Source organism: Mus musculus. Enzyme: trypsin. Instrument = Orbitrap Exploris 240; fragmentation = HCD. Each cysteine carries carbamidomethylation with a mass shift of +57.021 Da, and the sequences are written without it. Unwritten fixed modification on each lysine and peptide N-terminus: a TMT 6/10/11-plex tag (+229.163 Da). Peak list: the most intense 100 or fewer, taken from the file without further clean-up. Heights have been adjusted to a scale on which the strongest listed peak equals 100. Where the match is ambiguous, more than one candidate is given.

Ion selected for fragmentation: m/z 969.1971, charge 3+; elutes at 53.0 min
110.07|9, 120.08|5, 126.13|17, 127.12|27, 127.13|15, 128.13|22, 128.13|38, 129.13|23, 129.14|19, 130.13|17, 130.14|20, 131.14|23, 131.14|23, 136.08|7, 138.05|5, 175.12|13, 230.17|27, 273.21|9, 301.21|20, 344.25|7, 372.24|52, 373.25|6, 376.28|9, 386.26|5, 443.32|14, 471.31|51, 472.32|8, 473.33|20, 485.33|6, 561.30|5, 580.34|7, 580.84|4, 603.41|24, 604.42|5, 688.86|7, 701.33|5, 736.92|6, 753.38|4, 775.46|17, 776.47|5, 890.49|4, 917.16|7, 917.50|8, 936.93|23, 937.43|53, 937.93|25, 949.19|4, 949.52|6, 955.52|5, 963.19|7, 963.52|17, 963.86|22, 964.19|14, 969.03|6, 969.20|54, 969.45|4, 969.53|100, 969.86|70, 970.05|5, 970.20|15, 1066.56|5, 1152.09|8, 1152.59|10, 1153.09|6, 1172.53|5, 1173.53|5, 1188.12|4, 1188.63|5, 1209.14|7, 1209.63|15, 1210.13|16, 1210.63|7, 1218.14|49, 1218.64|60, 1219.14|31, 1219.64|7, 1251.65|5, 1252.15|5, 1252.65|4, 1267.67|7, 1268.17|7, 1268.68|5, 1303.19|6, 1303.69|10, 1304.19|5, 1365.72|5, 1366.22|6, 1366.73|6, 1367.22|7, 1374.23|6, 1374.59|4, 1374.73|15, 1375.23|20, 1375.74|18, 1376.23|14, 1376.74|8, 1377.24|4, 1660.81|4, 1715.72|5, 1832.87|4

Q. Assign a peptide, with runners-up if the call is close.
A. AAVPSGASTGIYEALELRDGDKAR
How sure: 99%

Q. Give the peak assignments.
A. 126.13 tag reporter, 127.12 tag reporter, 127.13 tag reporter, 128.13 tag reporter, 128.13 tag reporter, 129.13 tag reporter, 129.14 tag reporter, 130.13 tag reporter, 130.14 tag reporter, 131.14 tag reporter, 131.14 tag reporter, 136.08 imm Y, 175.12 y1, 230.17 whole tag, 273.21 a1, 301.21 b1, 344.25 a2, 372.24 b2, 373.25 b2 13C, 443.32 a3, 471.31 b3, 472.32 b3 13C, 580.34 y8(2+), 580.84 y8(2+) 13C, 603.41 y3, 604.42 y3 13C, 736.92 y11(2+), 775.46 y5, 776.47 y5 13C, 890.49 y6, 963.19 precursor-18(3+), 963.52 precursor-17(3+), 963.86 precursor-17(3+) 13C, 964.19 precursor-17(3+) 13C2, 969.20 precursor(3+), 969.53 precursor(3+) 13C, 969.86 precursor(3+) 13C2, 970.20 precursor(3+) 13C3, 1152.09 b21(2+), 1152.59 b21(2+) 13C, 1153.09 b21(2+) 13C2, 1209.14 y21-18(2+), 1209.63 y21-17(2+), 1210.13 y21-17(2+) 13C, 1210.63 y21-17(2+) 13C2, 1218.14 y21(2+), 1218.64 y21(2+) 13C, 1219.14 y21(2+) 13C2, 1219.64 y21(2+) 13C3, 1267.67 y22(2+), 1268.17 y22(2+) 13C, 1268.68 y22(2+) 13C2, 1303.19 y23(2+), 1303.69 y23(2+) 13C, 1304.19 y23(2+) 13C2

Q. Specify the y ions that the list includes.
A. y1, y3, y5, y6, y8, y11, y21, y22 and y23.

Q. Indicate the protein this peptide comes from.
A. Beta-enolase (Eno3, P21550), residues 33 to 56.

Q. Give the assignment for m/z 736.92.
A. mz=736.92; ion=y11(2+); description=the last 11 residues (ALELRDGDKAR), charge 2+